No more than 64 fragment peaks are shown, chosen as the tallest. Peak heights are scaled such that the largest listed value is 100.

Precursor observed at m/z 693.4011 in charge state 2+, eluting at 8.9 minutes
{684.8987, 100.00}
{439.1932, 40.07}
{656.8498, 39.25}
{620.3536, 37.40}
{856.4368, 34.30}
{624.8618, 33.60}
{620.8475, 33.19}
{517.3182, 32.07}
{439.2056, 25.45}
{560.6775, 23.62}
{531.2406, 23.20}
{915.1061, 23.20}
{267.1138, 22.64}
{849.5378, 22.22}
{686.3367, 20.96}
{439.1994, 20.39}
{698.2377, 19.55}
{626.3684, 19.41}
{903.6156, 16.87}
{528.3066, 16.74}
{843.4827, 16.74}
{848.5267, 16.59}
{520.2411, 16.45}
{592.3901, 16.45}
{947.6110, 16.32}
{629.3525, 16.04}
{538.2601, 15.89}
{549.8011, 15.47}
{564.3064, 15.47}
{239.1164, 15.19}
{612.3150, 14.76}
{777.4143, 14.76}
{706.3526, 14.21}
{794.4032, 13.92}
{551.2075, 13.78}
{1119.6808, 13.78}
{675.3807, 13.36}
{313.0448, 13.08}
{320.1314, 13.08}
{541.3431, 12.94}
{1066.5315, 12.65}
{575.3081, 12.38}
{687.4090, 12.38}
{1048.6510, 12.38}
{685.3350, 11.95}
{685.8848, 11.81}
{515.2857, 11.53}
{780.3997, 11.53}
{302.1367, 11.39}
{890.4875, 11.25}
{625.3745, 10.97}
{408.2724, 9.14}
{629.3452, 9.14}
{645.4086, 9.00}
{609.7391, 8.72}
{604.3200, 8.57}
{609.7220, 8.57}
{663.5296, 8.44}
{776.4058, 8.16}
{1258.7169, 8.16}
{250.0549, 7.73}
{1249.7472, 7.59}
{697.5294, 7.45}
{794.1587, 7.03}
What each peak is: {"239.1164": "a2+", "267.1138": "b2+", "302.1367": "int EAT", "320.1314": "b3-H2O+", "439.1932": "b4+", "520.2411": "b5-H2O+", "538.2601": "b5+", "592.3901": "y5+", "620.3536": "b12++", "624.8618": "y12++", "684.8987": "parent-NH3++", "706.3526": "b7-NH3+", "776.4058": "b8-H2O+", "794.4032": "b8+", "848.5267": "y8+", "947.6110": "y9+", "1048.6510": "y10+", "1119.6808": "y11+"}
Peptide: HEATVGKAKGFLK
Estimated confidence: 0.99
Could also be: -
Formula: C63H104N18O17
Calculated monoisotopic mass: 1384.7827 Da
Mass error: +3.6 ppm
Share of listed intensity explained: 37%
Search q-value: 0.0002
Protein's organism: Mus musculus
Observed mass: 1384.788 Da
Residues whose order the peaks leave open: G6-A8, K9-L12

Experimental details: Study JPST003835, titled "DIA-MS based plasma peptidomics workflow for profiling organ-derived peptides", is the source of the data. The sample derives from Mus musculus. Experimental condition: material: liver; extract: endogenous peptide extract. Proteolytic digestion was not part of the sample preparation. Mass spectrometer: timsTOF HT.